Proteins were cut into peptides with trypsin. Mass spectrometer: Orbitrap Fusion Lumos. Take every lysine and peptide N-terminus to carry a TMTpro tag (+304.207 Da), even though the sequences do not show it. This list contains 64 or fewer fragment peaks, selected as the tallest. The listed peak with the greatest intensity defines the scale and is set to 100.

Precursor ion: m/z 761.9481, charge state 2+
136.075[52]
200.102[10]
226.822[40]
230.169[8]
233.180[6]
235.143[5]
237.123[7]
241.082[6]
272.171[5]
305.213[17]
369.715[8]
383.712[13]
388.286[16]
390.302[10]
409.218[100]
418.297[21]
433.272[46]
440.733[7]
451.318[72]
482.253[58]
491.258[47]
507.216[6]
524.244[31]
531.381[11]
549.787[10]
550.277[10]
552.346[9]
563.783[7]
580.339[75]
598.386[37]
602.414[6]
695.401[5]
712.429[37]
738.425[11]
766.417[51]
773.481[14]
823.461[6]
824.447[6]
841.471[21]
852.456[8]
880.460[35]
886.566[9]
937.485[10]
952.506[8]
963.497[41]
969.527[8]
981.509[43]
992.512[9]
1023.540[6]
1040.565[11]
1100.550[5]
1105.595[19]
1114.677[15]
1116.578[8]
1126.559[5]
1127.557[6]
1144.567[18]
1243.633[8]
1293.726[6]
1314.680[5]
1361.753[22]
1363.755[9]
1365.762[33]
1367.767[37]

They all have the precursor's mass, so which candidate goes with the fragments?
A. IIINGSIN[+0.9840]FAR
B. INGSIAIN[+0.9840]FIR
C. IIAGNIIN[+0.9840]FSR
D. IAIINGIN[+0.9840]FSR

Choice C, IIAGNIIN[+0.9840]FSR. Matching the b and y ions to the spectrum gives 4 for A, 2 for B, 10 for C and 7 for D.

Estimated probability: 99%
Peaks accounted for: whole tag 305.213, a1 390.302, y3 409.218, b1 418.297, y4-NH3 507.216, y4 524.244, b2 531.381, b3 602.414, b5 773.481, b6 886.566, y9 992.512, y10 1105.595, b8 1114.677